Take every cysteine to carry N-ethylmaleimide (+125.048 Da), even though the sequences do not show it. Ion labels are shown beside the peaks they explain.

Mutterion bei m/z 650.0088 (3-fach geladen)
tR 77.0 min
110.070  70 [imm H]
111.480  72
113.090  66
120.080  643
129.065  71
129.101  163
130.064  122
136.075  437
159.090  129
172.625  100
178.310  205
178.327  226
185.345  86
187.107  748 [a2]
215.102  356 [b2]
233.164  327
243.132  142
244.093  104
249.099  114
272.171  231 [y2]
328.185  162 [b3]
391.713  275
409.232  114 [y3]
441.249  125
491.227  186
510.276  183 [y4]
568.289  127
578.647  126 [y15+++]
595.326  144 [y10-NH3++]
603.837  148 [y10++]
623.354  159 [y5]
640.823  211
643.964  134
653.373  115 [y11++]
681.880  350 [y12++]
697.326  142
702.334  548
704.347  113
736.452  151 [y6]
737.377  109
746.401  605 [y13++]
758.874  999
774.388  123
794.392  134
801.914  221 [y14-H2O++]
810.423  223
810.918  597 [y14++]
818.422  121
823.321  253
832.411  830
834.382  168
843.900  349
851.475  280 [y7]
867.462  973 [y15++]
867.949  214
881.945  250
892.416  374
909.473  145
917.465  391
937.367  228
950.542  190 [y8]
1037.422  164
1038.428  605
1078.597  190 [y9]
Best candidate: DVLEEGVQQVDLITHPR (firm)
Modified residues: none; Precursor error: -0.8 ppm; Share of listed intensity explained: 37%; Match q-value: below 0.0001; Specificity: one end was not made by the enzyme; Residues the ladder does not order: D1-V2, P16-R17

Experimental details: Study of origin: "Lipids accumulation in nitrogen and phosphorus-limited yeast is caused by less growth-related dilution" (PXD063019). Organisms in this study: Yarrowia lipolytica and Rhodotorula toruloides. Sample details: strain: IFO0880; material: cells; method: label-free data-dependent acquisition, Orbitrap Fusion Lumos. Protease used: trypsin. Frag. method: HCD.